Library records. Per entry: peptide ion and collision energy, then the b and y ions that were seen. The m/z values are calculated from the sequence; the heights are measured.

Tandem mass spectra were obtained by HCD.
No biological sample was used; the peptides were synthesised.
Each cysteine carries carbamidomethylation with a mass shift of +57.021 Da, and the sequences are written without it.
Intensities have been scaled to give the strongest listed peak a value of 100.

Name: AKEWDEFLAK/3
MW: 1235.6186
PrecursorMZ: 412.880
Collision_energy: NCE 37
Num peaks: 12
147.113 95 y1
200.139 42 b2
218.150 100 y2
315.648 2 b5(2+)
329.182 21 b3
331.234 42 y3
478.302 25 y4
515.261 7 b4
607.345 5 y5
630.288 9 b5
722.372 2 y6
759.331 3 b6

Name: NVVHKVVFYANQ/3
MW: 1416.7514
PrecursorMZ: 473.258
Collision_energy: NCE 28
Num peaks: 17
147.076 100 y1
214.119 86 b2
261.119 18 y2
313.187 22 b3
339.208 4 b6(2+)
388.742 4 b7(2+)
450.246 20 b4
462.277 17 b8(2+)
543.808 38 b9(2+)
578.341 11 b5
579.327 24 b10(2+)
636.348 17 b11(2+)
677.409 22 b6
776.478 22 b7
923.546 15 b8
1086.609 5 b9
1157.647 6 b10

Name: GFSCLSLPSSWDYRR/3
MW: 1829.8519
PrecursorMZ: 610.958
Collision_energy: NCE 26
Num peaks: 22
175.119 1 y1
205.097 20 b2
247.645 2 y3(2+)
292.129 7 b3
441.714 1 y6(2+)
452.160 2 b4
485.230 1 y7(2+)
494.283 3 y3
533.757 32 y8(2+)
565.244 3 b5
590.299 18 y9(2+)
609.310 1 y4
633.815 100 y10(2+)
652.276 1 b6
690.357 66 y11(2+)
765.360 1 b7
770.372 33 y12(2+)
795.390 1 y5
813.888 75 y13(2+)
882.422 1 y6
887.422 1 y14(2+)
1066.506 1 y8

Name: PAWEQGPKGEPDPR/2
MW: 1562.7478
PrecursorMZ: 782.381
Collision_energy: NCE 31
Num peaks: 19
169.097 1 b2
175.119 5 y1
272.172 100 y2
355.176 2 b3
484.219 2 b4
605.297 1 y11(2+)
612.278 2 b5
669.299 2 b6
670.315 2 y6
698.336 1 y12(2+)
733.855 1 y13(2+)
894.447 2 b8
895.463 3 y8
951.468 1 b9
952.485 4 y9
1080.511 8 b10
1209.586 1 y11
1292.591 41 b12
1395.665 1 y12

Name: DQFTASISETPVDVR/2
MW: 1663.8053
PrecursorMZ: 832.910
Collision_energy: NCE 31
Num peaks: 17
175.119 10 y1
244.093 80 b2
274.187 64 y2
389.214 5 y3
391.161 19 b3
492.209 14 b4
563.246 6 b5
585.336 37 y5
650.278 5 b6
686.383 29 y6
815.426 23 y7
902.458 100 y8
1015.542 31 y9
1102.574 67 y10
1173.611 37 y11
1274.659 31 y12
1421.727 11 y13

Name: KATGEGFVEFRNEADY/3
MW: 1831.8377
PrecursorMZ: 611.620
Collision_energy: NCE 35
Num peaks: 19
182.081 100 y1
200.139 7 b2
244.129 2 b5(2+)
297.108 25 y2
301.187 3 b3
358.208 3 b4
368.145 1 y3
487.251 4 b5
544.273 9 b6
668.836 2 b12(2+)
691.341 16 b7
733.357 13 b13(2+)
767.332 2 y6
768.876 5 b14(2+)
790.409 6 b8
826.389 17 b15(2+)
914.400 4 y7
919.452 2 b9
1043.443 5 y8

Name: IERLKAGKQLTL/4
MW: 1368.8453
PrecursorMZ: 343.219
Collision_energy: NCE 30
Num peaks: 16
132.102 100 y1
233.150 24 y2
243.134 14 b2
320.711 33 b5(2+)
330.208 3 y6(2+)
356.229 27 b6(2+)
384.740 8 b7(2+)
399.235 31 b3
413.591 9 b11(3+)
448.787 55 b8(2+)
512.319 16 b4
512.817 66 b9(2+)
569.359 10 b10(2+)
640.414 33 b5
711.451 5 b6
768.473 9 b7

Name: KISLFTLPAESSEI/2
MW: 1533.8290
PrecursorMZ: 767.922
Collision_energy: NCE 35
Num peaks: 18
132.102 23 y1
242.186 8 b2
261.145 6 y2
329.218 8 b3
402.255 2 b7(2+)
435.209 3 y4
442.302 16 b4
450.781 3 b8(2+)
564.251 2 y5
589.371 20 b5
690.419 28 b6
732.341 33 y7
803.503 100 b7
845.425 3 y8
900.555 3 b8
971.592 24 b9
1100.635 10 b10
1187.667 2 b11

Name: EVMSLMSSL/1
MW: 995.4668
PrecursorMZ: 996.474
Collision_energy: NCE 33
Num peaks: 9
132.102 5 y1
219.134 23 y2
229.118 100 b2
306.166 13 y3
360.159 58 b3
437.206 8 y4
447.191 48 b4
560.275 25 b5
691.315 3 b6